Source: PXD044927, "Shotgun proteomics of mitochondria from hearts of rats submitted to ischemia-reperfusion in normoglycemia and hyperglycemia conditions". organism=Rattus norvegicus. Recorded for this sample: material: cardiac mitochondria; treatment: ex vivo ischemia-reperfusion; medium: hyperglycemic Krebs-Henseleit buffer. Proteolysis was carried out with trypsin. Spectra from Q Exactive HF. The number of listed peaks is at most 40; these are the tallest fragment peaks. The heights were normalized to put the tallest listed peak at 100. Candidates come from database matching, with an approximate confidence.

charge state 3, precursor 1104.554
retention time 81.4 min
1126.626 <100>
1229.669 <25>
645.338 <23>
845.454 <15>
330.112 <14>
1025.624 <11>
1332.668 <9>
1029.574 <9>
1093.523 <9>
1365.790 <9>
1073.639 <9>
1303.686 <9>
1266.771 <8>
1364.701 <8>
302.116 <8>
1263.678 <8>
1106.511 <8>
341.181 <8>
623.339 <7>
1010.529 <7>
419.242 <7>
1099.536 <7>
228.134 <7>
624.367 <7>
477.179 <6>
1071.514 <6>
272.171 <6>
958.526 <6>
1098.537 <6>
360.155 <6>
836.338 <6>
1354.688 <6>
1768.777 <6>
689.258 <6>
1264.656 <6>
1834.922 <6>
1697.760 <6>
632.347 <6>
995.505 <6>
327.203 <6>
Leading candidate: TC(nem)FETFPDKVAIQLNDTHPALSIPELMR (90%)
Matched intensity: 59% | Bond coverage: 8 of 27 | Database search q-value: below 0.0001 | From protein: Glycogen phosphorylase, brain form (Pygb, P53534) | Residues: 325-352 | Organism: Rattus norvegicus | Observed mass: 3310.640 Da | Stretches of unproven order: T1-C2, E4-T17, A20-L21, S22-I23, P24-E25, L26-R28
Marked peaks: y3 (419.242); y5 (645.338); y7 (845.454); y9 (1029.574); y10 (1126.626); y11 (1263.678); y11^2 (632.347); b2 (330.112); b3 (477.179); b18^2 (1093.523); y11-H2O^2 (623.339); b5-H2O (689.258); a2 (302.116); precursor-H2O^3 (1098.537); int(LN) (228.134); int(PDK) (341.181); int(FPD) (360.155); int(PDKVAI) (624.367)